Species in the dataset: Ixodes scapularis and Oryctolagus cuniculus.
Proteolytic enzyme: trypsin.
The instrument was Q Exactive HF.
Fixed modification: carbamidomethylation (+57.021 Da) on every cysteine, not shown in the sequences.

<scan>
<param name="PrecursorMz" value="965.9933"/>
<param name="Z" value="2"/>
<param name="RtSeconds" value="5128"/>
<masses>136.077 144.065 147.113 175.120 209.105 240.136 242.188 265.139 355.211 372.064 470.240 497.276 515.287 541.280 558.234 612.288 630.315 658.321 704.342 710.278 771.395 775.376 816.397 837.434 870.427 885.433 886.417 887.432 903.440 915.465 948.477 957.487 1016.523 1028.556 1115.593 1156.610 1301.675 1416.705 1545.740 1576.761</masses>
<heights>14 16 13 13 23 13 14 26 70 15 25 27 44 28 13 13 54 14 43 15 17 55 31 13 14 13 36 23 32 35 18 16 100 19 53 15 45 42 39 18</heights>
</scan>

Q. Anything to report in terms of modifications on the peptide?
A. No, there is none to report.

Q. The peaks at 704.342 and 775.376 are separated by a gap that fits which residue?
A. The separation is 71.034, consistent with alanine (A) at residue mass 71.037.

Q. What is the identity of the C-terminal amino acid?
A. Lysine [K].

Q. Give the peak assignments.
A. 147.113 (y1 +K); 355.211 (y3 +HA); 470.240 (y4 +D); 541.280 (y5 +A); 704.342 (y6 +Y); 775.376 (y7 +A); 903.440 (y8 +Q); 1016.523 (y9 +L); 1115.593 (y10 +V); 1301.675 (y11 +W); 1416.705 (y12 +D); 1545.740 (y13 +E); 837.434 (y14++ +K); 515.287 (b5); 630.315 (b6 +D); 816.397 (b7 +W); 915.465 (b8 +V); 1028.556 (b9 +L); 1156.610 (b10 +Q); 885.433 (y8-H2O); 886.417 (y8-NH3); 240.136 (b3-H2O); 497.276 (b5-H2O); 957.487 (p-NH3++); 209.105 (internal-HA); 242.188 (internal-LK); 136.077 (immonium Y)

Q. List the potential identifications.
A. SGLKEDWVLQAYADHAK (confident, 99%)